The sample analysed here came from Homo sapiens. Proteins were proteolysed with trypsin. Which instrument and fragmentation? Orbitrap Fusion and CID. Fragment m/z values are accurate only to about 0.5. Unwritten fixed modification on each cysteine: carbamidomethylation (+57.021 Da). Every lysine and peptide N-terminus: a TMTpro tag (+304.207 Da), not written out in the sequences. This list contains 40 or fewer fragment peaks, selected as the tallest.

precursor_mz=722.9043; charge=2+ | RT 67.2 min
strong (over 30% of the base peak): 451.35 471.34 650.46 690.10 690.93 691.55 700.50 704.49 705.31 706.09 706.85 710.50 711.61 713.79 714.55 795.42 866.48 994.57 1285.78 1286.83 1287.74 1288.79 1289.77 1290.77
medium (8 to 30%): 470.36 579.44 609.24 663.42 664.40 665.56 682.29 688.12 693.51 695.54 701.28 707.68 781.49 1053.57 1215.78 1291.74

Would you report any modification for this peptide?
No, there is none to report.

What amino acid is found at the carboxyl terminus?
Lysine [K].

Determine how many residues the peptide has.
The peptide has 8 residues.

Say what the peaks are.
m/z 579.44: y2 +QK
m/z 650.46: y3 +A
m/z 781.49: y4 +M
m/z 1053.57: y7 +SGQ
m/z 664.40: b4
m/z 795.42: b5 +M
m/z 866.48: b6 +A
m/z 994.57: b7 +Q
m/z 451.35: y1 or a2
m/z 713.79: prec-18(2+)

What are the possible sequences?
SSGQMAQK (0.99)

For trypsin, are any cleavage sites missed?
No.

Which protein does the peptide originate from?
Kinesin-like protein KIF20B (KIF20B, Q96Q89), residues 105 to 112.

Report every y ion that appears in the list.
y2, y3, y4 and y7.